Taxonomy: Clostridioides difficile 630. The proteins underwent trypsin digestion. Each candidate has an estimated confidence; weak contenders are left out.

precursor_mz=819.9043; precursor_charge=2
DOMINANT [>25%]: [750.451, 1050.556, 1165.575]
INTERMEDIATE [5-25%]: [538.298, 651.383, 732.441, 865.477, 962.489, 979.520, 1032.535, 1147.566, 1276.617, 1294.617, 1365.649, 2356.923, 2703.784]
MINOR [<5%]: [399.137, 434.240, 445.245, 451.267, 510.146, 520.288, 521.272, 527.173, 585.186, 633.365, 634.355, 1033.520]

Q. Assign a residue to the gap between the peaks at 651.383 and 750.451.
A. The spacing of 99.068 matches valine (V), whose residue mass is 99.068.

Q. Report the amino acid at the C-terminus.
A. Arginine, R.

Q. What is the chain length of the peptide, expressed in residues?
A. 15 amino acid residues.

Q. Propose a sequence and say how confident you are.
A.
  TATAEDANDVISYIR - 99%

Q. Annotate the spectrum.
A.
434.240 → y3-NH3
451.267 → y3
520.288 → y4-H2O
521.272 → y4-NH3
538.298 → y4
634.355 → y5-NH3
651.383 → y5
732.441 → y6-H2O
750.451 → y6
865.477 → y7
962.489 → y8-NH3
979.520 → y8
1050.556 → y9
1147.566 → y10-H2O
1165.575 → y10
1276.617 → y11-H2O
1294.617 → y11

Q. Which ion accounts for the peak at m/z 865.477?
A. At m/z 865.477 the ion is y7, which denotes the last 7 residues (DVISYIR), charge 1+.

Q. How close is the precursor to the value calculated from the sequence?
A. Since the calculated m/z is 819.9021, the error works out to +2.7 ppm.

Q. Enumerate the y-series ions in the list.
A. y3, y4, y5, y6, y7, y8, y9, y10 and y11.